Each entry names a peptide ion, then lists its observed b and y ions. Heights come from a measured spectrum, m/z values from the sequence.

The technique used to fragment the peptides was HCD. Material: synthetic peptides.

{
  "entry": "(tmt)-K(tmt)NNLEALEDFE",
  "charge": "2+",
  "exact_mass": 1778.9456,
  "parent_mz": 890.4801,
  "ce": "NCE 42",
  "ions": [
  {"moz": 148.060, "height": 5, "ann": "y1"},
  {"moz": 295.129, "height": 7, "ann": "y2"},
  {"moz": 529.324, "height": 100, "ann": "b5^2"},
  {"moz": 564.843, "height": 34, "ann": "b6^2"},
  {"moz": 587.428, "height": 6, "ann": "b1"},
  {"moz": 621.385, "height": 6, "ann": "b7^2"},
  {"moz": 685.906, "height": 2, "ann": "b8^2"},
  {"moz": 701.471, "height": 4, "ann": "b2"},
  {"moz": 743.419, "height": 4, "ann": "b9^2"},
  {"moz": 815.514, "height": 10, "ann": "b3"},
  {"moz": 928.598, "height": 4, "ann": "b4"},
  {"moz": 1057.641, "height": 9, "ann": "b5"},
  {"moz": 1128.678, "height": 3, "ann": "b6"}
]
}

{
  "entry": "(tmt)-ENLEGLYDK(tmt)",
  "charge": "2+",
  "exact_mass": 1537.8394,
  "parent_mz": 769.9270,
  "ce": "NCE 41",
  "ions": [
  {"moz": 359.213, "height": 54, "ann": "b1"},
  {"moz": 376.276, "height": 100, "ann": "y1"},
  {"moz": 473.256, "height": 73, "ann": "b2"},
  {"moz": 491.303, "height": 19, "ann": "y2"},
  {"moz": 586.340, "height": 22, "ann": "b3"},
  {"moz": 654.366, "height": 18, "ann": "y3"},
  {"moz": 715.382, "height": 33, "ann": "b4"},
  {"moz": 767.450, "height": 5, "ann": "y4"},
  {"moz": 772.404, "height": 37, "ann": "b5"},
  {"moz": 824.472, "height": 21, "ann": "y5"},
  {"moz": 885.488, "height": 13, "ann": "b6"},
  {"moz": 953.514, "height": 9, "ann": "y6"},
  {"moz": 1048.551, "height": 4, "ann": "b7"},
  {"moz": 1163.578, "height": 9, "ann": "b8"},
  {"moz": 1180.641, "height": 3, "ann": "y8"}
]
}

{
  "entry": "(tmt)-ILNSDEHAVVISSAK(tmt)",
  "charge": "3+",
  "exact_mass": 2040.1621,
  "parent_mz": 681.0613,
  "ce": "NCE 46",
  "ions": [
  {"moz": 343.254, "height": 38, "ann": "b1"},
  {"moz": 376.276, "height": 41, "ann": "y1"},
  {"moz": 447.313, "height": 15, "ann": "y2"},
  {"moz": 456.338, "height": 21, "ann": "b2"},
  {"moz": 519.775, "height": 38, "ann": "b7^2"},
  {"moz": 534.345, "height": 14, "ann": "y3"},
  {"moz": 555.293, "height": 10, "ann": "b8^2"},
  {"moz": 570.381, "height": 18, "ann": "b3"},
  {"moz": 621.377, "height": 31, "ann": "y4"},
  {"moz": 657.413, "height": 10, "ann": "b4"},
  {"moz": 734.461, "height": 14, "ann": "y5"},
  {"moz": 754.420, "height": 4, "ann": "b12^2"},
  {"moz": 772.440, "height": 96, "ann": "b5"},
  {"moz": 833.529, "height": 7, "ann": "y6"},
  {"moz": 901.483, "height": 100, "ann": "b6"},
  {"moz": 932.598, "height": 3, "ann": "y7"},
  {"moz": 1038.542, "height": 2, "ann": "b7"}
]
}

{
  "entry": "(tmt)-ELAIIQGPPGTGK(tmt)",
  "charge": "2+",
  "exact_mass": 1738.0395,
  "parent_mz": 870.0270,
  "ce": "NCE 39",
  "ions": [
  {"moz": 359.213, "height": 36, "ann": "b1"},
  {"moz": 376.276, "height": 30, "ann": "y1"},
  {"moz": 393.240, "height": 7, "ann": "y6^2"},
  {"moz": 433.297, "height": 18, "ann": "y2"},
  {"moz": 472.297, "height": 40, "ann": "b2"},
  {"moz": 534.345, "height": 8, "ann": "y3"},
  {"moz": 543.334, "height": 100, "ann": "b3"},
  {"moz": 591.366, "height": 7, "ann": "y4"},
  {"moz": 656.418, "height": 65, "ann": "b4"},
  {"moz": 688.419, "height": 22, "ann": "y5"},
  {"moz": 769.502, "height": 30, "ann": "b5"},
  {"moz": 785.472, "height": 43, "ann": "y6"},
  {"moz": 842.493, "height": 52, "ann": "y7"},
  {"moz": 897.561, "height": 16, "ann": "b6"},
  {"moz": 954.582, "height": 12, "ann": "b7"},
  {"moz": 970.552, "height": 13, "ann": "y8"},
  {"moz": 1083.636, "height": 14, "ann": "y9"}
]
}

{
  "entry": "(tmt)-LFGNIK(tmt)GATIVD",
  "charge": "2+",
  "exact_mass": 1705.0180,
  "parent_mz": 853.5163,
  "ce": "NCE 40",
  "ions": [
  {"moz": 233.113, "height": 6, "ann": "y2"},
  {"moz": 343.254, "height": 100, "ann": "b1"},
  {"moz": 490.323, "height": 32, "ann": "b2"},
  {"moz": 547.344, "height": 17, "ann": "b3"},
  {"moz": 566.368, "height": 27, "ann": "b6^2"},
  {"moz": 594.879, "height": 30, "ann": "b7^2"},
  {"moz": 630.397, "height": 62, "ann": "b8^2"},
  {"moz": 661.387, "height": 62, "ann": "b4"},
  {"moz": 680.921, "height": 73, "ann": "b9^2"},
  {"moz": 737.463, "height": 17, "ann": "b10^2"},
  {"moz": 774.471, "height": 23, "ann": "b5"},
  {"moz": 786.997, "height": 6, "ann": "b11^2"},
  {"moz": 932.561, "height": 12, "ann": "y7"},
  {"moz": 1045.646, "height": 3, "ann": "y8"},
  {"moz": 1159.688, "height": 5, "ann": "y9"},
  {"moz": 1216.710, "height": 4, "ann": "y10"},
  {"moz": 1363.778, "height": 3, "ann": "y11"}
]
}

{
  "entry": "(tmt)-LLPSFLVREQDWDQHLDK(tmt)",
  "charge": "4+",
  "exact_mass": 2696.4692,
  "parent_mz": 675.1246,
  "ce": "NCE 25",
  "ions": [
  {"moz": 343.254, "height": 3, "ann": "b1"},
  {"moz": 371.226, "height": 24, "ann": "y4^2"},
  {"moz": 376.276, "height": 13, "ann": "y1"},
  {"moz": 435.256, "height": 56, "ann": "y5^2"},
  {"moz": 456.338, "height": 4, "ann": "b2"},
  {"moz": 491.303, "height": 44, "ann": "y2"},
  {"moz": 578.376, "height": 2, "ann": "b8^2"},
  {"moz": 585.809, "height": 48, "ann": "y7^2"},
  {"moz": 604.387, "height": 38, "ann": "y3"},
  {"moz": 637.669, "height": 2, "ann": "y13^3"},
  {"moz": 698.704, "height": 53, "ann": "b15^3"},
  {"moz": 736.399, "height": 37, "ann": "b16^3"},
  {"moz": 741.446, "height": 5, "ann": "y4"},
  {"moz": 748.053, "height": 4, "ann": "y16^3"},
  {"moz": 764.440, "height": 60, "ann": "b11^2"},
  {"moz": 774.741, "height": 6, "ann": "b17^3"},
  {"moz": 787.492, "height": 4, "ann": "b5"},
  {"moz": 857.480, "height": 5, "ann": "b12^2"},
  {"moz": 914.993, "height": 100, "ann": "b13^2"},
  {"moz": 979.023, "height": 45, "ann": "b14^2"}
]
}

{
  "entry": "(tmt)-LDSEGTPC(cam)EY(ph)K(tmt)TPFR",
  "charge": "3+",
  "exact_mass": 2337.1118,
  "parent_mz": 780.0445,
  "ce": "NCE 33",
  "ions": [
  {"moz": 175.119, "height": 57, "ann": "y1"},
  {"moz": 343.254, "height": 25, "ann": "b1"},
  {"moz": 419.240, "height": 39, "ann": "y3"},
  {"moz": 439.276, "height": 6, "ann": "y5^2"},
  {"moz": 458.281, "height": 79, "ann": "b2"},
  {"moz": 520.288, "height": 10, "ann": "y4"},
  {"moz": 545.313, "height": 11, "ann": "b3"},
  {"moz": 560.791, "height": 27, "ann": "y6^2"},
  {"moz": 625.313, "height": 8, "ann": "y7^2"},
  {"moz": 674.356, "height": 37, "ann": "b4"},
  {"moz": 705.328, "height": 7, "ann": "y8^2"},
  {"moz": 731.377, "height": 30, "ann": "b5"},
  {"moz": 753.854, "height": 100, "ann": "y9^2"},
  {"moz": 832.425, "height": 65, "ann": "b6"},
  {"moz": 832.889, "height": 35, "ann": "y11^2"},
  {"moz": 909.923, "height": 10, "ann": "b11^2"},
  {"moz": 940.926, "height": 52, "ann": "y13^2"},
  {"moz": 960.447, "height": 14, "ann": "b12^2"},
  {"moz": 998.440, "height": 19, "ann": "y14^2"},
  {"moz": 1082.507, "height": 43, "ann": "b14^2"},
  {"moz": 1089.508, "height": 5, "ann": "b8"},
  {"moz": 1218.551, "height": 8, "ann": "b9"},
  {"moz": 1506.701, "height": 7, "ann": "y9"}
]
}

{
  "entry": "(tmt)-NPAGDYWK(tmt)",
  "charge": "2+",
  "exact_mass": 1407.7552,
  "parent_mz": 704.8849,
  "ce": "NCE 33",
  "ions": [
  {"moz": 344.213, "height": 100, "ann": "b1"},
  {"moz": 376.276, "height": 26, "ann": "y1"},
  {"moz": 441.266, "height": 5, "ann": "b2"},
  {"moz": 512.303, "height": 6, "ann": "b3"},
  {"moz": 533.282, "height": 5, "ann": "y7^2"},
  {"moz": 562.355, "height": 11, "ann": "y2"},
  {"moz": 569.324, "height": 3, "ann": "b4"},
  {"moz": 684.351, "height": 26, "ann": "b5"},
  {"moz": 725.418, "height": 24, "ann": "y3"},
  {"moz": 840.445, "height": 2, "ann": "y4"},
  {"moz": 847.415, "height": 5, "ann": "b6"},
  {"moz": 897.467, "height": 6, "ann": "y5"},
  {"moz": 968.504, "height": 3, "ann": "y6"},
  {"moz": 1033.494, "height": 2, "ann": "b7"},
  {"moz": 1065.557, "height": 23, "ann": "y7"}
]
}

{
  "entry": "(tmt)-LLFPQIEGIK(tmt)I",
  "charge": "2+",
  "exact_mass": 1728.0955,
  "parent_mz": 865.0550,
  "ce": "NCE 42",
  "ions": [
  {"moz": 343.254, "height": 100, "ann": "b1"},
  {"moz": 456.338, "height": 88, "ann": "b2"},
  {"moz": 489.360, "height": 29, "ann": "y2"},
  {"moz": 602.444, "height": 6, "ann": "y3"},
  {"moz": 603.407, "height": 37, "ann": "b3"},
  {"moz": 659.465, "height": 22, "ann": "y4"},
  {"moz": 788.508, "height": 16, "ann": "y5"},
  {"moz": 799.508, "height": 1, "ann": "b10^2"},
  {"moz": 828.518, "height": 8, "ann": "b5"},
  {"moz": 901.592, "height": 9, "ann": "y6"},
  {"moz": 941.602, "height": 2, "ann": "b6"},
  {"moz": 1029.651, "height": 3, "ann": "y7"},
  {"moz": 1070.645, "height": 3, "ann": "b7"},
  {"moz": 1126.703, "height": 18, "ann": "y8"},
  {"moz": 1273.772, "height": 3, "ann": "y9"},
  {"moz": 1386.856, "height": 2, "ann": "y10"}
]
}

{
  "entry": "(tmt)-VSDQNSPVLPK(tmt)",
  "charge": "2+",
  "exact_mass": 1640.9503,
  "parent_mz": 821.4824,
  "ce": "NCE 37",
  "ions": [
  {"moz": 329.239, "height": 17, "ann": "b1"},
  {"moz": 376.276, "height": 14, "ann": "y1"},
  {"moz": 416.271, "height": 7, "ann": "b2"},
  {"moz": 473.328, "height": 100, "ann": "y2"},
  {"moz": 531.298, "height": 38, "ann": "b3"},
  {"moz": 586.413, "height": 17, "ann": "y3"},
  {"moz": 659.356, "height": 10, "ann": "b4"},
  {"moz": 685.481, "height": 1, "ann": "y4"},
  {"moz": 773.399, "height": 16, "ann": "b5"},
  {"moz": 782.534, "height": 13, "ann": "y5"},
  {"moz": 860.431, "height": 20, "ann": "b6"},
  {"moz": 869.566, "height": 4, "ann": "y6"},
  {"moz": 957.484, "height": 3, "ann": "b7"},
  {"moz": 983.609, "height": 2, "ann": "y7"},
  {"moz": 1056.552, "height": 16, "ann": "b8"},
  {"moz": 1111.667, "height": 2, "ann": "y8"},
  {"moz": 1169.636, "height": 11, "ann": "b9"},
  {"moz": 1313.726, "height": 2, "ann": "y10"}
]
}